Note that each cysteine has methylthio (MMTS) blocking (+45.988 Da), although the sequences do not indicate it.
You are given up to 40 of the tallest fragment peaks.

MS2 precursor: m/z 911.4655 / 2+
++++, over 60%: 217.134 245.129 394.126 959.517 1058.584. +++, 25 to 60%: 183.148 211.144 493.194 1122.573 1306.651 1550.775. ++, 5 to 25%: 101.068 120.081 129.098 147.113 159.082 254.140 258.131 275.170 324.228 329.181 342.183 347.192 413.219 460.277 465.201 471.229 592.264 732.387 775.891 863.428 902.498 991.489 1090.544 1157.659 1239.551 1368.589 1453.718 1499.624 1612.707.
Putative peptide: ASIPFCVVGSNQLIEAK [high]
Elemental formula: C80H132N20O24S2
Monoisotopic mass: 1820.9165 Da
Bonds covered: 10 of 16
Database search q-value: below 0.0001
Ion assignments: 120.08 is imm. F, 147.11 is y1, 183.15 is int(IP-28), 211.14 is int(IP), 217.13 is int(PF-28), 245.13 is int(PF), 329.18 is y3-18, 347.19 is y3, 394.13 is int(PFC), 460.28 is y4, 493.19 is int(PFCV), 592.26 is int(PFCVV), 775.89 is y14(2+), 902.50 is y8, 959.52 is y9, 1058.58 is y10, 1157.66 is y11, 1306.65 is y12, 1453.72 is y13, 1550.78 is y14

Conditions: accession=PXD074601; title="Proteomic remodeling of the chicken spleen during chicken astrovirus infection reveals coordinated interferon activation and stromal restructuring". Source organism: Gallus gallus. Experimental condition: strain: specific-pathogen-free White Leghorn; material: spleen; time: 4 days post-infection. For digestion, trypsin was used. These spectra were measured on Q Exactive.